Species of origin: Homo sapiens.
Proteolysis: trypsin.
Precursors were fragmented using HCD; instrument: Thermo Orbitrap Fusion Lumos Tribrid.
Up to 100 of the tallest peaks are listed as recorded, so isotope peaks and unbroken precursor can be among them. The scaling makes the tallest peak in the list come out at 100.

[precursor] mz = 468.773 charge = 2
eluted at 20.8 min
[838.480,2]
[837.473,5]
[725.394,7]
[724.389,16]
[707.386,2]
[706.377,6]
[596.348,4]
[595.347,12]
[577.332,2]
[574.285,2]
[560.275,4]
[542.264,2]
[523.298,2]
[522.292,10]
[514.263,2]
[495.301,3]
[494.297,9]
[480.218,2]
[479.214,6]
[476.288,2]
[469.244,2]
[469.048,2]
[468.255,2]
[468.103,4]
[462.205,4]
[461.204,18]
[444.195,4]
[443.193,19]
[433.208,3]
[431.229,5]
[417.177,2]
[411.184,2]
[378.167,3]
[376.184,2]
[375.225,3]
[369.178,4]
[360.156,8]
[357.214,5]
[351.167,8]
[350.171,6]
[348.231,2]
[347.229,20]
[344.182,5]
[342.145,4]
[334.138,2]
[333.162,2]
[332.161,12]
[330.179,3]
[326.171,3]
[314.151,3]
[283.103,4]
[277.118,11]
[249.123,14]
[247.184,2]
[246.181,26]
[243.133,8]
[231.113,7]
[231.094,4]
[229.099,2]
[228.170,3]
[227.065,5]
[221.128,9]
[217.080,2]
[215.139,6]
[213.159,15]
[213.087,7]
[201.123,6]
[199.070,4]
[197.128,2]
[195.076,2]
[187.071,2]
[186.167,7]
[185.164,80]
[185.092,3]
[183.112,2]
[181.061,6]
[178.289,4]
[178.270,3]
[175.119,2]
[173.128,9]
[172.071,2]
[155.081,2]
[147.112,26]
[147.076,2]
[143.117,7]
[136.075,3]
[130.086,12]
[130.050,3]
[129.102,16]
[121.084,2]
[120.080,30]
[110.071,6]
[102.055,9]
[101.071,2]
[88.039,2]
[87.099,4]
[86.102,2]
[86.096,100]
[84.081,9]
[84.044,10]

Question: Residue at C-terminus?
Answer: Lysine (K)

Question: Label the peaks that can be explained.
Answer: 147.112 y1 +K | 246.181 y2 +V | 347.229 y3 +T | 494.297 y4 +F | 595.347 y5 +T | 724.389 y6 +E | 837.473 y7 +L | 213.159 b2 +VL | 129.102 y1-H2O | 130.086 y1-NH3 | 228.170 y2-H2O | 476.288 y4-H2O | 577.332 y5-H2O | 706.377 y6-H2O | 185.164 a2 | 173.128 int TV-CO | 183.112 int TV-H2O | 201.123 int TV | 215.139 int LE-CO | 221.128 int TF-CO | 231.113 int TF-H2O | 243.133 int LE | 249.123 int TF | 326.171 int LET-H2O | 332.161 int TFT-H2O | 344.182 int LET | 350.171 int TFT | 360.156 int ETF-H2O | 378.167 int ETF | 479.214 int ETFT | 84.044 E-H2O immonium | 84.081 K-NH3 immonium | 86.096 L/I immonium | 102.055 E immonium | 120.080 F immonium | 87.099 L/I immonium iso1 | 121.084 F immonium iso1 | 186.167 a2 iso1 | 247.184 y2 iso1 | 333.162 int TFT-H2O iso1 | 348.231 y3 iso1 | 480.218 int ETFT iso1 | 495.301 y4 iso1 | 596.348 y5 iso1 | 707.386 y6-H2O iso1 | 725.394 y6 iso1 | 838.480 y7 iso1

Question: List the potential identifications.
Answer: VLETFTVK
Probability correct: 99%

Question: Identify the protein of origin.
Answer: CD9 antigen (CD9, P21926), residues 172 to 179.